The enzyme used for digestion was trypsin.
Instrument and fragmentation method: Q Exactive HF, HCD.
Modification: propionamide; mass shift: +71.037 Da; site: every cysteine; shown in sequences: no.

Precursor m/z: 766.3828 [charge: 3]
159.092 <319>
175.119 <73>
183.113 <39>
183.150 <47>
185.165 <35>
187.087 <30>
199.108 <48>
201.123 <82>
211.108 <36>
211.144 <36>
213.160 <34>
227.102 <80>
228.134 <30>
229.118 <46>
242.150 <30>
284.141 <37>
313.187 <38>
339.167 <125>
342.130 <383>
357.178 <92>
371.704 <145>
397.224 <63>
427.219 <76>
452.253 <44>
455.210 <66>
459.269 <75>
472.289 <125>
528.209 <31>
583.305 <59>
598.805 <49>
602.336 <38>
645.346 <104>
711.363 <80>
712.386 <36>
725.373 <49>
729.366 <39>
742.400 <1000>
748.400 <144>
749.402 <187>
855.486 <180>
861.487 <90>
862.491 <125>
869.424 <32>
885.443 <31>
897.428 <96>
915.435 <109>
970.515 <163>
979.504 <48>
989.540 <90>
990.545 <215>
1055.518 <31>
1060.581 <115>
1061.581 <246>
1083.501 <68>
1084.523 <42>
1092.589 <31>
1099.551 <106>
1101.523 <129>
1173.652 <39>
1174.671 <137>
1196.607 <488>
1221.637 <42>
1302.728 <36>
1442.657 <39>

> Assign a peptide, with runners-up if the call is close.
ESCKPIWWPEDIPWANVR
Confidence in the match: 99%
Also possible: none

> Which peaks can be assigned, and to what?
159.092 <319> [imm(W)]
175.119 <73> [y1]
183.113 <39> [?]
183.150 <47> [internal-PI-CO]
185.165 <35> [?]
187.087 <30> [?]
199.108 <48> [internal-PE-CO]
201.123 <82> [internal-DI-CO]
211.108 <36> [?]
211.144 <36> [internal-PI]
213.160 <34> [?]
227.102 <80> [internal-PE]
228.134 <30> [?]
229.118 <46> [internal-DI]
242.150 <30> [?]
284.141 <37> [internal-WP]
313.187 <38> [?]
339.167 <125> [?]
342.130 <383> [internal-PED]
357.178 <92> [?]
371.704 <145> [y6^2]
397.224 <63> [internal-PIW]
427.219 <76> [?]
452.253 <44> [?]
455.210 <66> [?]
459.269 <75> [y4]
472.289 <125> [?]
528.209 <31> [internal-WPED]
583.305 <59> [internal-PIWW]
598.805 <49> [y10^2]
602.336 <38> [?]
645.346 <104> [y5]
711.363 <80> [b6-H2O]
712.386 <36> [?]
725.373 <49> [y6-NH3]
729.366 <39> [b6]
742.400 <1000> [y6]
748.400 <144> [?]
749.402 <187> [?]
855.486 <180> [y7]
861.487 <90> [?]
862.491 <125> [?]
869.424 <32> [?]
885.443 <31> [?]
897.428 <96> [b7-H2O]
915.435 <109> [b7]
970.515 <163> [y8]
979.504 <48> [?]
989.540 <90> [?]
990.545 <215> [?]
1055.518 <31> [?]
1060.581 <115> [?]
1061.581 <246> [?]
1083.501 <68> [b8-H2O]
1084.523 <42> [y17^2]
1092.589 <31> [?]
1099.551 <106> [y9]
1101.523 <129> [b8]
1173.652 <39> [?]
1174.671 <137> [?]
1196.607 <488> [y10]
1221.637 <42> [?]
1302.728 <36> [?]
1442.657 <39> [b11]

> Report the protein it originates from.
Nuclear respiratory factor 1 (NRF1, Q16656), residues 227 to 244.

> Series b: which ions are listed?
b6, b7, b8 and b11.

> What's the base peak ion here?
m/z 742.400: y6, the last 6 residues (PWANVR), charge 1+.